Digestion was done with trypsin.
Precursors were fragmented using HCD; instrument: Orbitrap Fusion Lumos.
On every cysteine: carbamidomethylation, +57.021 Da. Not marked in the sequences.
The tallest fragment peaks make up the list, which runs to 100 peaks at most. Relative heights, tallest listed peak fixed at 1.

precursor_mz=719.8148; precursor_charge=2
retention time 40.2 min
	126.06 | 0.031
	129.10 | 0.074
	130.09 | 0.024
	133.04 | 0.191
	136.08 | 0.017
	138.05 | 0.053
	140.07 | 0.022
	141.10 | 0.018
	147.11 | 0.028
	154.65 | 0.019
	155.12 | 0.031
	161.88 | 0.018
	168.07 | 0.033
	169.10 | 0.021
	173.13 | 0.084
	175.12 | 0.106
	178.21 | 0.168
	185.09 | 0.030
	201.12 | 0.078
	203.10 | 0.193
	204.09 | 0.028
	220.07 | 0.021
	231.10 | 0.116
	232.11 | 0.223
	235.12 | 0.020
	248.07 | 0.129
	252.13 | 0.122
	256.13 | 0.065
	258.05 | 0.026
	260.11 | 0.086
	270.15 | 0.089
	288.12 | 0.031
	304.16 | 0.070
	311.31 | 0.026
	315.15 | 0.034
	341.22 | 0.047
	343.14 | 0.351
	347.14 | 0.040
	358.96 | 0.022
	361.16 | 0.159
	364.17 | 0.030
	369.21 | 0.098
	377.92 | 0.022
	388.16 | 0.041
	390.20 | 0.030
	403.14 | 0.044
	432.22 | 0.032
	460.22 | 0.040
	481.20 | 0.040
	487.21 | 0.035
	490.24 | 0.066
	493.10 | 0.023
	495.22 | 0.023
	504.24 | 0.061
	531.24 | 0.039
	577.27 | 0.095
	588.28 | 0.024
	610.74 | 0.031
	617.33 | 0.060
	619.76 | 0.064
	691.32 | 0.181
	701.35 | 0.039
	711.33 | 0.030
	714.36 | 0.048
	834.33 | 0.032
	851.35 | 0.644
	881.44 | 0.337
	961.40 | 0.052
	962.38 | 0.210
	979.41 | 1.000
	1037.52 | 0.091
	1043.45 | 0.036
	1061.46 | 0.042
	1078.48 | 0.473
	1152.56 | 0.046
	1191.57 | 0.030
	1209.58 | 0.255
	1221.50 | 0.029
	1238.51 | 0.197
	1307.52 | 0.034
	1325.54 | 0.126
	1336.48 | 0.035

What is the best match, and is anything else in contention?
LSCVQCNSWER [99%]

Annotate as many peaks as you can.
175.12 y1 | 304.16 y2 | 490.24 y3 | 577.27 y4 | 691.32 y5 | 851.35 y6 | 979.41 y7 | 1078.48 y8 | 1238.51 y9 | 619.76 y9^2+ | 1325.54 y10 | 201.12 b2 | 361.16 b3 | 460.22 b4 | 588.28 b5 | 834.33 y6-NH3 | 961.40 y7-H2O | 962.38 y7-NH3 | 481.20 y7-H2O^2+ | 1307.52 y10-H2O | 343.14 b3-H2O | 173.13 a2 | 232.11 internal-CV-CO | 248.07 internal-SC | 260.11 internal-CV | 347.14 internal-SCV | 388.16 internal-CVQ | 133.04 imm. C(cam)

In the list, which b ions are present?
b2, b3, b4 and b5.

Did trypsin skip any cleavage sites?
Zero.